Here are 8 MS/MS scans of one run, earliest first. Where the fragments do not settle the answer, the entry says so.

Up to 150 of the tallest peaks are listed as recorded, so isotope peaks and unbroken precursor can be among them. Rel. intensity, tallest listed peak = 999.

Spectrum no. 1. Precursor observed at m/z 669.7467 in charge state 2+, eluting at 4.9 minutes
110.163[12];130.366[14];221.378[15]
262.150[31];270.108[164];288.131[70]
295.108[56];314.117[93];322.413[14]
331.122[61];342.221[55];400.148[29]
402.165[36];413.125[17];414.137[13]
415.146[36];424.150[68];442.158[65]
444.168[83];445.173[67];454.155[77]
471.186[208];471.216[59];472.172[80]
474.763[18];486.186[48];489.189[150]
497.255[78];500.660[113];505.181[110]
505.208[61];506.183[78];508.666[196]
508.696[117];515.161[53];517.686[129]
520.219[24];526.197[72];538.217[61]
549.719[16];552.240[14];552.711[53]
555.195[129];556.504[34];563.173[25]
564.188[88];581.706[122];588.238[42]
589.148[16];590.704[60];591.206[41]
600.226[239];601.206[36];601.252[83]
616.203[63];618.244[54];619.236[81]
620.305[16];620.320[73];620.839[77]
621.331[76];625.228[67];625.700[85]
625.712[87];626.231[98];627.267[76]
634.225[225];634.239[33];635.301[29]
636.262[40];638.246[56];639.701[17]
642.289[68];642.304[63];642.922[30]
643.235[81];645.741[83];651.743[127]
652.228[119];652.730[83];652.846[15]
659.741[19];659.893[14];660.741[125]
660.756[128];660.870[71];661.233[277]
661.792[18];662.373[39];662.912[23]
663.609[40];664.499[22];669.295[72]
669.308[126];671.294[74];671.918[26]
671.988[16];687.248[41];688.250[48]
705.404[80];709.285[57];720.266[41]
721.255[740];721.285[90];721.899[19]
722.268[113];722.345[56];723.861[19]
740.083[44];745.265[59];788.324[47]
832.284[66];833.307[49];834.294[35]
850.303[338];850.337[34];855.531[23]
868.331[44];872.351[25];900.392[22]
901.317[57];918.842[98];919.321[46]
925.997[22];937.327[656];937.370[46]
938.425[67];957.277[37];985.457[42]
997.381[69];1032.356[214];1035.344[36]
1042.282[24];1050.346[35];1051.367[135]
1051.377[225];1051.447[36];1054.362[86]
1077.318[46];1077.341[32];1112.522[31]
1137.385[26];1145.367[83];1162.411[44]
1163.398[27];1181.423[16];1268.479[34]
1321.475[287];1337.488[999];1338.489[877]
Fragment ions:
parent: 1338.49
y5: 721.26
y7: 937.33
y6: 850.30
parent-NH3^2: 661.23
b6-H2O: 600.23
y8: 1051.38
y4: 634.23
b5-H2O: 471.19
b3-H2O: 270.11
b5: 489.19
y8-NH3^2: 517.69
parent-H2O^2: 660.74
y9-H2O^2: 581.71
y3: 505.18
y10-NH3^2: 625.71
b5-NH3: 472.17
y3 M+1: 506.18
y8^2: 526.20
y10-H2O^2: 625.23
y6-H2O: 832.28
y4-H2O: 616.20
y9^2: 590.70
b6: 618.24
b7-NH3: 688.25
y7-H2O: 919.32
y9-H2O: 1162.41
b7-H2O: 687.25
y9^2 M+1: 591.21
b4: 402.17
b6-NH3: 601.21
b9: 1077.34
y2: 262.15
y9-NH3: 1163.40
Best candidate: ASENSESEY(ph)SR - confident, 99%
Formula: C49H76N15O27P | Matched intensity: 42% | Precursor neutral mass: 1337.479 Da

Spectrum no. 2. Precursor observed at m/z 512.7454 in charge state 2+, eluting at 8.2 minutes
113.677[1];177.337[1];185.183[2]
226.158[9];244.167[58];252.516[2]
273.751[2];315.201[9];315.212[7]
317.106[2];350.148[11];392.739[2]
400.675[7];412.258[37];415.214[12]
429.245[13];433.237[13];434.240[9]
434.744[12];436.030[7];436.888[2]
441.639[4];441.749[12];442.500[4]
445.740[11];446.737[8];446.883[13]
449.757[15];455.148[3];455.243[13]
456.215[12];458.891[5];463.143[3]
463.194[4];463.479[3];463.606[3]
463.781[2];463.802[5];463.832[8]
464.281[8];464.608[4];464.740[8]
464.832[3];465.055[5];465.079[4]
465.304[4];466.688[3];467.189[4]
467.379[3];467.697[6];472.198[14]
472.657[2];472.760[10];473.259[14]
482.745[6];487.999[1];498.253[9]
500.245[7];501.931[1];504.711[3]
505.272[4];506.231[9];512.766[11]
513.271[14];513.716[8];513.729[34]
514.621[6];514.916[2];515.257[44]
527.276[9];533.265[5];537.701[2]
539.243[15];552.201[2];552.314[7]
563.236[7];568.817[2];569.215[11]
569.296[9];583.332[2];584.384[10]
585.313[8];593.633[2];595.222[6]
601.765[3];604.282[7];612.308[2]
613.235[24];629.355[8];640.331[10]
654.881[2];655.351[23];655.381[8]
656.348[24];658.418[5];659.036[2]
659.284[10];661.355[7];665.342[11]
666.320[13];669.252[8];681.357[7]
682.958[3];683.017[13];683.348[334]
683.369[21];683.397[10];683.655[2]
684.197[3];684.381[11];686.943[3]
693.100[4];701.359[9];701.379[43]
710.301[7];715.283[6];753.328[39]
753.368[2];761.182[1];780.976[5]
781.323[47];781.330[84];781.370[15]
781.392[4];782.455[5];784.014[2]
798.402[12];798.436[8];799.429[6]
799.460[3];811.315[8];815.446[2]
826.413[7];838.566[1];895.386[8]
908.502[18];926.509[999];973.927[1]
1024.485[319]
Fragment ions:
b7-H3PO4: 683.35
parent: 1024.49
y2: 244.17
b7: 781.32
b5-H3PO4: 515.26
y7: 701.38
a7: 753.33
y4: 412.26
b5: 613.24
y7-H2O: 683.37
y8^2: 429.25
y3: 315.20
b6: 710.30
b5-H2O: 595.22
b6-H3PO4: 612.31
Best candidate: S(ph)RSTTPAPK - probable, 95%
Formula: C39H70N13O17P | Matched intensity: 34% | Precursor neutral mass: 1023.476 Da

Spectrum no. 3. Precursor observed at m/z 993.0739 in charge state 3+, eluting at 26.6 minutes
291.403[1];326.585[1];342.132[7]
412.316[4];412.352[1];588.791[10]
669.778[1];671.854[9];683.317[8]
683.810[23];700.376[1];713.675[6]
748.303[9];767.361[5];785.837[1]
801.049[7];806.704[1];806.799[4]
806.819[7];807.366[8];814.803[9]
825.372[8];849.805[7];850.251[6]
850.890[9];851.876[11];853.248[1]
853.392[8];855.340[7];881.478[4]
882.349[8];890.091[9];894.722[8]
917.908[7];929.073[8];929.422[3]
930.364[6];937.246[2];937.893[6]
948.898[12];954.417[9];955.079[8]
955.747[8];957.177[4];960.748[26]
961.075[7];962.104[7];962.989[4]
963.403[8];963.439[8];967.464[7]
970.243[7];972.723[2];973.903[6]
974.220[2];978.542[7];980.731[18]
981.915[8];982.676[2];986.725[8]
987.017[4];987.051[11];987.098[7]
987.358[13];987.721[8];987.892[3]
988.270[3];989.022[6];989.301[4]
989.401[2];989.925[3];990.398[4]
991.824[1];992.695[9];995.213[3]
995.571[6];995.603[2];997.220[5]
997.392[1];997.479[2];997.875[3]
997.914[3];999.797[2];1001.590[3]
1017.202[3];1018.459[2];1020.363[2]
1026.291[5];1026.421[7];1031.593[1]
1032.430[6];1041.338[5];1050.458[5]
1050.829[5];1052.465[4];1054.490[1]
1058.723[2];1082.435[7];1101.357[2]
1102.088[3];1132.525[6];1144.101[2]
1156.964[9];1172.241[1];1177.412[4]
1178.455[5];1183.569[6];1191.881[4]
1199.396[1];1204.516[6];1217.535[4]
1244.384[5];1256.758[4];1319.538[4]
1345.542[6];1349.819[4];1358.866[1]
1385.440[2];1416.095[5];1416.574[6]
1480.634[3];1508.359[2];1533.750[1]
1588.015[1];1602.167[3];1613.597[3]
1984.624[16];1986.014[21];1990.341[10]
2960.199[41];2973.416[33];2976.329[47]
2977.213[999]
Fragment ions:
parent: 2977.21
b19^2: 1156.96
y6: 825.37
y23-NH3^2: 1416.57
Best candidate: KNSVHEQEAINS(ph)DPELS(ph)NC(cam)ENFQK - unlikely, 25% / KNS(ph)VHEQEAINSDPELS(ph)NC(cam)ENFQK - unlikely, 20% / KNS(ph)VHEQEAINS(ph)DPELSNC(cam)ENFQK - unlikely, 15% / none of these - possible, 40%
Precursor neutral mass: 2976.200 Da

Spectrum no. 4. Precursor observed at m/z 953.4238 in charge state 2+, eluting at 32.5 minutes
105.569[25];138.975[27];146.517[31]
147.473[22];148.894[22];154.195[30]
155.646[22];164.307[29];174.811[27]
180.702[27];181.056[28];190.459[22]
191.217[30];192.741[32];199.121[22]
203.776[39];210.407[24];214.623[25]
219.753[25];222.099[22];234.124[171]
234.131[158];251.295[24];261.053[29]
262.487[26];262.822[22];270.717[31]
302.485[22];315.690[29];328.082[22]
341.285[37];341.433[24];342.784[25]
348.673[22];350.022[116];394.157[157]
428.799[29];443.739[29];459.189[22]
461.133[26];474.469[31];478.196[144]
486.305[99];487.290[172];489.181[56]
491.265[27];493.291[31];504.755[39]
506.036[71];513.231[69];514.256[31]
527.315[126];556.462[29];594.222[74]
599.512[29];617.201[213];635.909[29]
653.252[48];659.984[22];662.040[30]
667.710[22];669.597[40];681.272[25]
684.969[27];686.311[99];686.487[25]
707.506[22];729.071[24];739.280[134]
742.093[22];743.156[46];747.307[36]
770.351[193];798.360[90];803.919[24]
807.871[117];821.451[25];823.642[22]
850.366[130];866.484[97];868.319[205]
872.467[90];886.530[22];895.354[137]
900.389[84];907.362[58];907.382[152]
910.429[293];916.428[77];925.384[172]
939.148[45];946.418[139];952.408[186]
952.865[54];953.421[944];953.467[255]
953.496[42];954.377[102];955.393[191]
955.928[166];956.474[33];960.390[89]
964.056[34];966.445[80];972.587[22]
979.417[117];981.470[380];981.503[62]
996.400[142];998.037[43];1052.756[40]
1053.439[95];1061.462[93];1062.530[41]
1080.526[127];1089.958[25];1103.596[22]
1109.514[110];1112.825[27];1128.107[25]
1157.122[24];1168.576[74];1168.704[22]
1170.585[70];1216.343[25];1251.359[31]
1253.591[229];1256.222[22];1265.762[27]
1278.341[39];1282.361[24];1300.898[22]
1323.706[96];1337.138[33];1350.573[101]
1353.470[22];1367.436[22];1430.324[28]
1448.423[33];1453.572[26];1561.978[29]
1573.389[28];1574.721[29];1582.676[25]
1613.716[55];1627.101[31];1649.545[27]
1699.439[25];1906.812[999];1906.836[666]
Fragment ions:
parent^2: 953.42
y9: 981.47
y8: 910.43
b8: 925.38
b3: 394.16
b9: 996.40
b6: 739.28
y10: 1080.53
b10: 1053.44
y15-H2O^2: 798.36
b8-H2O: 907.36
y15: 1613.72
y10-H2O: 1062.53
Best candidate: YETEESSVAGLSS(ph)PELK - likely, 65% / YETEESSVAGLS(ph)SPELK - unlikely, 25%
Precursor neutral mass: 1904.833 Da

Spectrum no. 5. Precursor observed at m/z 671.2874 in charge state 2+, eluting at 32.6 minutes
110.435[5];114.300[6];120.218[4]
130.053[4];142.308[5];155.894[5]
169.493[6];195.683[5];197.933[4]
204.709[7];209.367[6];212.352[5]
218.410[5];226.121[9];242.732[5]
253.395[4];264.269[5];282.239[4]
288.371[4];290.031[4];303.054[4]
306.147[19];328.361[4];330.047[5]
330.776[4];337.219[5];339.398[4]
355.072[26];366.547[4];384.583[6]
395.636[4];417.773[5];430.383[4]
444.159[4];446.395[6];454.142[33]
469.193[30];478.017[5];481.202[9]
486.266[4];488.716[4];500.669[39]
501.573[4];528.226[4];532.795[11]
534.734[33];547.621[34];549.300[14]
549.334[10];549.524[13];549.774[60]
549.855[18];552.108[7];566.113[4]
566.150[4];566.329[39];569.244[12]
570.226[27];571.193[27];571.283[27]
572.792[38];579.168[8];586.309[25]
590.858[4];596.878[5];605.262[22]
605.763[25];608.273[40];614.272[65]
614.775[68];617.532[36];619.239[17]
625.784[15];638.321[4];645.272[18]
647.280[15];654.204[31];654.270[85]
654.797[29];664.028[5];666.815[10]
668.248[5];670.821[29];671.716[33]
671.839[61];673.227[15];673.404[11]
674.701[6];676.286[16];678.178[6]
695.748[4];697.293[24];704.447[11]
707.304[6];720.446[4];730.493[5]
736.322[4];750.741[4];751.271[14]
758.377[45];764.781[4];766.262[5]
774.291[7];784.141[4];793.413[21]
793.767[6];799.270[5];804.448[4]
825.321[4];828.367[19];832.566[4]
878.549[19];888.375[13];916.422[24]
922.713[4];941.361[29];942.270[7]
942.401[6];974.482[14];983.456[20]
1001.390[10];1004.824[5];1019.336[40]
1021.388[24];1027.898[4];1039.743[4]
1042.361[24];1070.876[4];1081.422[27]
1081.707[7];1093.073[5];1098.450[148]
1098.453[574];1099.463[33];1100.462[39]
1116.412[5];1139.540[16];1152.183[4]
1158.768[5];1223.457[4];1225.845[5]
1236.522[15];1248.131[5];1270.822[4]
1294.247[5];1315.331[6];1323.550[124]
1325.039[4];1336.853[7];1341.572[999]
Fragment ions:
parent: 1341.57
y7: 1098.45
y5: 758.38
y7-NH3: 1081.42
y8-NH3^2 M+1: 605.76
b5: 697.29
y8-NH3^2: 605.26
y4: 645.27
y6: 1001.39
b2-H2O: 226.12
Best candidate: DKPY(ph)LYC(cam)FR - probable, 90%
Formula: C59H85N14O18PS | Matched intensity: 34% | Precursor neutral mass: 1340.560 Da

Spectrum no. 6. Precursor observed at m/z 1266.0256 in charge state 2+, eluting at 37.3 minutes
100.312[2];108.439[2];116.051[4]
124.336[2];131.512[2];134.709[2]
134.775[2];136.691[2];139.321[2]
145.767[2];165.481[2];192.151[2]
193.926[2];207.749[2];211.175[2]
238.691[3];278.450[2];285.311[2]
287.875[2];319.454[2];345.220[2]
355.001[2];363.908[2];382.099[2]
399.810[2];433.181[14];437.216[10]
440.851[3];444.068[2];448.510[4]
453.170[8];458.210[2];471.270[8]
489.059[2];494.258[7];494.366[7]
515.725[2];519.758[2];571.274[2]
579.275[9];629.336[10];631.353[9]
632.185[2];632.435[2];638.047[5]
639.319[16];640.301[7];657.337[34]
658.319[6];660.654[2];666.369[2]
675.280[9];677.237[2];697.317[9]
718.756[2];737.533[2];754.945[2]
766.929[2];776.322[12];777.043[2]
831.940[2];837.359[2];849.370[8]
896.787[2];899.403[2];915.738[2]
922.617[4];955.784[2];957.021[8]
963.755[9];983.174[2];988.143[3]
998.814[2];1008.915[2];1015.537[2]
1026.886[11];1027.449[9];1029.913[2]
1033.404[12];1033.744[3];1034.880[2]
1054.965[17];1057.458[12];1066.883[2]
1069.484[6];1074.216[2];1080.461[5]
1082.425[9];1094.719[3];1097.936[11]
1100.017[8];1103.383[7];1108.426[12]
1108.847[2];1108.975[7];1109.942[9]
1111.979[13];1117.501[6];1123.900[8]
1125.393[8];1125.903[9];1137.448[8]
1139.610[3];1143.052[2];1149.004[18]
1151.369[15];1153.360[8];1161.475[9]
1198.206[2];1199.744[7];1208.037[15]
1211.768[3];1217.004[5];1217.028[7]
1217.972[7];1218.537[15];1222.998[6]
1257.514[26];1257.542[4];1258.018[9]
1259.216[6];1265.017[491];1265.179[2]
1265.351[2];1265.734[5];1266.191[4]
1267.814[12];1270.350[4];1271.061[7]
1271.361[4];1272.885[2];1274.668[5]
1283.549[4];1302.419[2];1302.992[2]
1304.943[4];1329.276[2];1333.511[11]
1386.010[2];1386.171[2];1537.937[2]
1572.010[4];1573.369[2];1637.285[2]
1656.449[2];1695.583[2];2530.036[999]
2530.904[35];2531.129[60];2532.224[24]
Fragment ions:
b6: 657.34
parent-NH3^2: 1257.51
b6-H2O: 639.32
y6: 776.32
y11: 1333.51
y5: 675.28
parent-NH3^2 M+1: 1258.02
y19^2: 1137.45
b6-NH3: 640.30
parent-H3PO4^2: 1217.03
y4: 494.26
b10: 1069.48
Best candidate: SLGNVWPGEEEPC(cam)NDATT(ph)PSYK - unlikely, 25% / SLGNVWPGEEEPC(cam)NDATTPSY(ph)K - unlikely, 15% / SLGNVWPGEEEPC(cam)NDATTPS(ph)YK - unlikely, 15% / SLGNVWPGEEEPC(cam)NDAT(ph)TPSYK - unlikely, 5% / none of these - possible, 40%
Precursor neutral mass: 2530.037 Da

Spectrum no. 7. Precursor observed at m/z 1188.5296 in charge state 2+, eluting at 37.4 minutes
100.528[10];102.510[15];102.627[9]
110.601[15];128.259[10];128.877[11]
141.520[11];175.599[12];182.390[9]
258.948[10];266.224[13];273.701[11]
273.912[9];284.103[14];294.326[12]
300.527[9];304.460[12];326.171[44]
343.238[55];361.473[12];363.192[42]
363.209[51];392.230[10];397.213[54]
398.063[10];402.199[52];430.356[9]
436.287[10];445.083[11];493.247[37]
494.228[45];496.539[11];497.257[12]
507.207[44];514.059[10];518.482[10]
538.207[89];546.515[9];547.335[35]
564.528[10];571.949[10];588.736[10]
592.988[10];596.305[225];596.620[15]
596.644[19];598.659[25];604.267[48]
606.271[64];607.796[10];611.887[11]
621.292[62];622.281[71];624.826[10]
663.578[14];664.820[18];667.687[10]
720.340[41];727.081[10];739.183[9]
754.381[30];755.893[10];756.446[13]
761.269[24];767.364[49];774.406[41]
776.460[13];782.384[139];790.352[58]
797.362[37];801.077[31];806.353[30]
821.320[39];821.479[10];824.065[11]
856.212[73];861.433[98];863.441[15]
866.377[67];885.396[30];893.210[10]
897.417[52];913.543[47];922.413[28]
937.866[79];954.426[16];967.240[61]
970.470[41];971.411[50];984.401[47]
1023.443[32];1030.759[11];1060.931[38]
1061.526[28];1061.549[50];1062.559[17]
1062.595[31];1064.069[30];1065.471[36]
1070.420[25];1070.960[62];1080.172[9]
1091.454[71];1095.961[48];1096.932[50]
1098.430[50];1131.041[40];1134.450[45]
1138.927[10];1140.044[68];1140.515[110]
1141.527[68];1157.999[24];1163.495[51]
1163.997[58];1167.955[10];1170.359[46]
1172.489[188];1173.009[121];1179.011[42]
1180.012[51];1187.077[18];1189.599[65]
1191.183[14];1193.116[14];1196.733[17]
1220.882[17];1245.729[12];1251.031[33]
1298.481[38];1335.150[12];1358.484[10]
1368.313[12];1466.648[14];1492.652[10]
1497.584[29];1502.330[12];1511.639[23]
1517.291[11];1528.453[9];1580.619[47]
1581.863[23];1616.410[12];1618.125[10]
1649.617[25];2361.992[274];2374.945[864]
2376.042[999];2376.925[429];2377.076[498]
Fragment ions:
parent: 2376.04
y8: 861.43
y3: 343.24
parent-NH3^2: 1180.01
y10: 1061.55
y7: 774.41
b11-NH3: 1298.48
y19-H2O^2: 1065.47
b7: 806.35
y10 M+1: 1062.56
Best candidate: EVATEEFNS(ph)DISLSDNTTPVK - probable, 85% / EVATEEFNSDIS(ph)LSDNTTPVK - unlikely, 5%
Formula: C97H155N24O43P | Matched intensity: 18% | Precursor neutral mass: 2375.045 Da

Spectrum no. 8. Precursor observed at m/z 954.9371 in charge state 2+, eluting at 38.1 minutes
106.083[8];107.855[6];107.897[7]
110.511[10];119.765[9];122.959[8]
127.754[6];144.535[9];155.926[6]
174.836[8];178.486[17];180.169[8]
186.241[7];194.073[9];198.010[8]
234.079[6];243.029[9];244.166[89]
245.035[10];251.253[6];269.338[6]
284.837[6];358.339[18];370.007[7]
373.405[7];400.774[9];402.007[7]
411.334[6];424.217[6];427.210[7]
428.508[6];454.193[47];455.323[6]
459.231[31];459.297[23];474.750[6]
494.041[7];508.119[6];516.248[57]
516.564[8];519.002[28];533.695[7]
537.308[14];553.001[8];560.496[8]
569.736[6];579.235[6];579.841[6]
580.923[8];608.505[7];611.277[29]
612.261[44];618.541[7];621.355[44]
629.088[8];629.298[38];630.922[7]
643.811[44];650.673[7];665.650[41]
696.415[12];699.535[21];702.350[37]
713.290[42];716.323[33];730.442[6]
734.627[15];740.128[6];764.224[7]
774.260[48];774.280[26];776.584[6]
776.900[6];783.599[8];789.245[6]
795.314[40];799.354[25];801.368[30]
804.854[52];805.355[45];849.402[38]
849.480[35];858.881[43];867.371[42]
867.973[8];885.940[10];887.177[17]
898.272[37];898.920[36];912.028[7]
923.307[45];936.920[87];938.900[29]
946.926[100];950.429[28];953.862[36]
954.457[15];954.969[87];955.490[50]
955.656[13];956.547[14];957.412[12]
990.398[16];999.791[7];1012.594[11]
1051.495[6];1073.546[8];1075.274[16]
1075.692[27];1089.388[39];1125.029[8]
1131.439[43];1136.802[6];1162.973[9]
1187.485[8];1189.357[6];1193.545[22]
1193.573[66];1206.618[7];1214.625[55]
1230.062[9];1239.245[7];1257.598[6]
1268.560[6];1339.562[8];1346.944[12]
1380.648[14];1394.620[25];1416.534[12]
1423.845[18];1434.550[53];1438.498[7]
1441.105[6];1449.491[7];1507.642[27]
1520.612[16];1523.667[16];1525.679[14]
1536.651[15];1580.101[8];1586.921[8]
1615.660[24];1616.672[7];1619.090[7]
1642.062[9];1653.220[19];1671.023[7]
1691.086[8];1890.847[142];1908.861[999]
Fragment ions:
parent: 1908.86
y2: 244.17
b12-NH3: 1434.55
b6-NH3: 612.26
y5: 621.36
y14-NH3^2: 867.37
b6: 629.30
y7: 849.48
b7: 716.32
b6-H2O: 611.28
b8-H2O: 799.35
y11: 1394.62
y9: 1193.55
y12: 1523.67
Best candidate: ASNLENSTY(ph)DLYTIPK - likely, 80% / ASNLENST(ph)YDLYTIPK - unlikely, 5%
Precursor neutral mass: 1907.860 Da

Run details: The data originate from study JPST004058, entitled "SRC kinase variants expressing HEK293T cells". Biological source: Homo sapiens. Experimental condition: strain: HEK293T; material: cell lysate; extract: TiO2 phosphopeptide enrichment. The digest was prepared with trypsin.